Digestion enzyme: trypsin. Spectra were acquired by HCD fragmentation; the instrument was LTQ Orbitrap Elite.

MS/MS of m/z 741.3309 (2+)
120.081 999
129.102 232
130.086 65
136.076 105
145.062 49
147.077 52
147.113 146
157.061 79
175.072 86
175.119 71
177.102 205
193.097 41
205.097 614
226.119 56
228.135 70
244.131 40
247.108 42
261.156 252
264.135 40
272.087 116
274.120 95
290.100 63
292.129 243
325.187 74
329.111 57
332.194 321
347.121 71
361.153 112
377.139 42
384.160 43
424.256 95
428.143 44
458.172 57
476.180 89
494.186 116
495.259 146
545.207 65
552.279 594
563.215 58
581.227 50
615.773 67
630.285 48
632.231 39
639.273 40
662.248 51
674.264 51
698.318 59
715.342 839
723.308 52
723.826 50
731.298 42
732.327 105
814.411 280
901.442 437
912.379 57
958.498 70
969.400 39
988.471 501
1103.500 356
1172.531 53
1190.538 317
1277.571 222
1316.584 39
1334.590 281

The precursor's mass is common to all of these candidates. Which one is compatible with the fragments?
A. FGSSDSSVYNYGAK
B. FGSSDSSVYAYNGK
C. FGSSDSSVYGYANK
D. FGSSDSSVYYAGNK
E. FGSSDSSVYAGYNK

Result: C, FGSSDSSVYGYANK.

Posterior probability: 0.99
Explained peaks: y1 147.113 | y2 261.156 | y3 332.194 | y4 495.259 | y5 552.279 | y6 715.342 | y7 814.411 | y8 901.442 | y9 988.471 | y10 1103.500 | y11 1190.538 | y12 1277.571 | y13 1334.590 | b2 205.097 | b3 292.129 | b5 494.186 | b6 581.227 | y1-H2O 129.102 | y1-NH3 130.086 | y2-NH3 244.131 | y6-NH3 698.318 | y11-H2O 1172.531 | y12-H2O^2 630.285 | y13-H2O 1316.584 | b3-H2O 274.120 | b4-H2O 361.153 | b5-H2O 476.180 | b6-H2O 563.215 | b9-H2O 912.379 | b10-H2O 969.400 | a2 177.102 | a3 264.135 | precursor-H2O^2 732.327 | int(GS) 145.062 | int(SS-CO) 147.077 | int(SS-H2O) 157.061 | int(SS) 175.072 | int(SSD-H2O) 272.087 | int(SSD) 290.100 | int(GSSD) 347.121 | F immonium 120.081 | Y immonium 136.076